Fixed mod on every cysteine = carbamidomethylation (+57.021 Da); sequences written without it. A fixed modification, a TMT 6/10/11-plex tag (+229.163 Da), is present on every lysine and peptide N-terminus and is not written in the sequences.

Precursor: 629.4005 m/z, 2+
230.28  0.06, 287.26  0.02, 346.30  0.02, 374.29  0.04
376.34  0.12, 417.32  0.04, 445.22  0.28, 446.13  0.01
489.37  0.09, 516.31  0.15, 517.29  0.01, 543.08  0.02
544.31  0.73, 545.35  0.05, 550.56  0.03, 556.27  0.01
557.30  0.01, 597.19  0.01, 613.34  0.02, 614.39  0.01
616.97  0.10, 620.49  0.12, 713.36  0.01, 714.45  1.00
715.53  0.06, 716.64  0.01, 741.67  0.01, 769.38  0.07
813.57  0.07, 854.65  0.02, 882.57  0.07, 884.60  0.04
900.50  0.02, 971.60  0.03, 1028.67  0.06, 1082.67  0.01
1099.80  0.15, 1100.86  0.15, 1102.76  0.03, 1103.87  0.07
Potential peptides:
1) GSAVPQLK 99%
PTMs: only the fixed ones | Chemical formula: C51[13C]8H102N12[15N]2O15 | Protein match: Store-operated calcium entry-associated regulatory factor (PAPYR_746, A0ABQ8UUC9) | Taxon: Paratrimastix pyriformis | Observed mass: 1256.786 Da | Order taken from the database: P5-Q6
Ion assignments:
287.26  b(1)
374.29  b(2)
376.34  y(1)
417.32  a(3)
445.22  b(3)
446.13  b(3) M+1
489.37  y(2)
516.31  a(4)
544.31  b(4)
545.35  b(4) M+1
620.49  parent-H2O^2
714.45  y(4)
715.53  y(4) M+1
769.38  b(6)
813.57  y(5)
882.57  b(7)
884.60  y(6)
971.60  y(7)

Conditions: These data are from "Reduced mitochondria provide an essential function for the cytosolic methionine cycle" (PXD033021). Source organism: Paratrimastix pyriformis. Protease used: trypsin. MS instrument: Orbitrap Fusion | fragmentation: CID. Low-resolution MS/MS; allow 0.5 m/z on fragment masses.